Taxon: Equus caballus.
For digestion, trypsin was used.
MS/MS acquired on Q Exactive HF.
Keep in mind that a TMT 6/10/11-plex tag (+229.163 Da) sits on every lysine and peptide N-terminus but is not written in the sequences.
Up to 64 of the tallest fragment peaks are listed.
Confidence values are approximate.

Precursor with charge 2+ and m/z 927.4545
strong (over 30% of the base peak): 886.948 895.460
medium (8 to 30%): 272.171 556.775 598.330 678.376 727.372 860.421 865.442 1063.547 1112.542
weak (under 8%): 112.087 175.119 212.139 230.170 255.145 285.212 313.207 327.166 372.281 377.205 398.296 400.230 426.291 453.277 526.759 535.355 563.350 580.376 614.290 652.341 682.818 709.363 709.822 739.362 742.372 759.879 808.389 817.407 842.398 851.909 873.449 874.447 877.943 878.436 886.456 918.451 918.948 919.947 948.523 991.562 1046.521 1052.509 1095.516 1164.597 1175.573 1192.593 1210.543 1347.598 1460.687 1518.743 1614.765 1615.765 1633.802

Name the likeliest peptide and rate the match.
M(+15.99)LHDNRDEPTQPR, 0.99

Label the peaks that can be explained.
175.12 y(1), 272.17 y(2), 400.23 y(3), 598.33 y(5), 727.37 y(6), 842.40 y(7), 1112.54 y(9), 556.78 y(9)^2, 614.29 y(10)^2, 682.82 y(11)^2, 739.36 y(12)^2, 377.21 b(1), 742.37 b(4), 255.15 y(2)-NH3, 709.36 y(6)-H2O, 1095.52 y(9)-NH3, 1210.54 y(10)-NH3, 1347.60 y(11)-NH3, 1460.69 y(12)-NH3, 426.29 b(2)-CH4SO, 563.35 b(3)-CH4SO, 678.38 b(4)-CH4SO, 948.52 b(6)-CH4SO, 1063.55 b(7)-CH4SO, 1192.59 b(8)-CH4SO, 1518.74 b(11)-CH4SO, 895.46 p-CH4SO^2, 918.45 p-H2O^2, 918.95 p-NH3^2, 327.17 int PTQ, 112.09 Imm-R-NH3, 230.17 tag ion

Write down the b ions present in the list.
b1 and b4.